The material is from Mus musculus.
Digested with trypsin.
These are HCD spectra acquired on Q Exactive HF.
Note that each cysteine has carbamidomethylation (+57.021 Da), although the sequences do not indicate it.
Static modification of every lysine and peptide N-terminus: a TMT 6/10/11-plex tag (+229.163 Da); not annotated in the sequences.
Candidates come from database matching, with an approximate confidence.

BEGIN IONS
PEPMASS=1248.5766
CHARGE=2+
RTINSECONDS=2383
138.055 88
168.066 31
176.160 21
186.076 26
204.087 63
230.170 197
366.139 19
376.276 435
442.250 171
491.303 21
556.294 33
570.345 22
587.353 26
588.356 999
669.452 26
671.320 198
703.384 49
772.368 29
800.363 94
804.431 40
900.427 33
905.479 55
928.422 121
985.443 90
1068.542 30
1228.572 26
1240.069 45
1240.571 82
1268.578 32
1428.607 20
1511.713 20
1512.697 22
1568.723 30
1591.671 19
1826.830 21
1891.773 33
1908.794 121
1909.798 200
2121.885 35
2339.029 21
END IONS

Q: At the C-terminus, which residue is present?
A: Lysine (K)

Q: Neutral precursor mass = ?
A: Evaluating 2 × (m/z − 1.00728) gives 2495.139 Da.

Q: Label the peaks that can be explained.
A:
376.276	y1 +K
491.303	y2 +D
588.356	y3 +P
703.384	y4 +D
804.431	y5 +T
905.479	y6 +T
1068.542	y7 +Y
1228.572	y8 +C
1511.713	y10 +PW
1568.723	y11 +G
442.250	b2 +PD
556.294	b3 +N
671.320	b4 +D
800.363	b5 +E
928.422	b6 +Q
985.443	b7 +G
1268.578	b9 +PW
1428.607	b10 +C
1591.671	b11 +Y
1908.794	b14 +TTD
570.345	y3-H2O
1891.773	b14-NH3
772.368	a5
900.427	a6
1240.069	parent-NH3++
230.170	whole tag
1240.571	parent-NH3++ isotope
1909.798	b14 isotope

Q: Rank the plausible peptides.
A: PDNDEQGPWCYTTDPDK (99%)

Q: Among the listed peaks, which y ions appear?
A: y1, y2, y3, y4, y5, y6, y7, y8, y10 and y11.

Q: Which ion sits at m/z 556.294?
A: At m/z 556.294 the ion is b3, which denotes the first 3 residues (PDN), charge 1+.

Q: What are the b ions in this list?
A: b2, b3, b4, b5, b6, b7, b9, b10, b11 and b14.